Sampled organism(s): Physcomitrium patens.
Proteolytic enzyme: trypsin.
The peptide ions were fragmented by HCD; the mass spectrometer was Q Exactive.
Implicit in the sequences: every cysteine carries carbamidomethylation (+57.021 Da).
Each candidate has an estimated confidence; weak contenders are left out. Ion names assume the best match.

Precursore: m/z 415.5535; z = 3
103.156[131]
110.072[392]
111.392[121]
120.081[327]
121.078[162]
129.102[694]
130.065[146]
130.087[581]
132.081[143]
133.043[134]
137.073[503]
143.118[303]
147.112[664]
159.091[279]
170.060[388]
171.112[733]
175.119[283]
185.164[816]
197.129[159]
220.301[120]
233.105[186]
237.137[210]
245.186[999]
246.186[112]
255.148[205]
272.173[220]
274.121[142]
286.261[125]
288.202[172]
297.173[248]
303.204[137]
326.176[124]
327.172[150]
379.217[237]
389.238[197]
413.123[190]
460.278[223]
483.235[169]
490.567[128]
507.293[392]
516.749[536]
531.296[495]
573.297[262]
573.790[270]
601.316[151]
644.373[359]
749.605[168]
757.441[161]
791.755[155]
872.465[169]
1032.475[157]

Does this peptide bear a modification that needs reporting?
Negative.

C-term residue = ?
K = lysine.

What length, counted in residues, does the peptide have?
Residues: 11.

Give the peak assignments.
110.072  imm(H)
120.081  imm(F)
129.102  y1-H2O
130.087  y1-NH3
133.043  imm(C(cam))
147.112  y1
185.164  a2
246.186  y2
303.204  y3
379.217  y7++
413.123  internal CDH
507.293  y5
516.749  y9++
573.297  y10++
757.441  y7
872.465  y8
1032.475  y9

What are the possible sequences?
VICDHLGFGVK (confidence 0.99)

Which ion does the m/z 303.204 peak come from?
The signal at m/z 303.204 corresponds to y3, namely the last 3 residues (GVK), charge 1+.

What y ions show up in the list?
y1, y2, y3, y5, y7, y8, y9 and y10.

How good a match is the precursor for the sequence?
By calculation the m/z is 415.5534, which means an error of +0.3 ppm.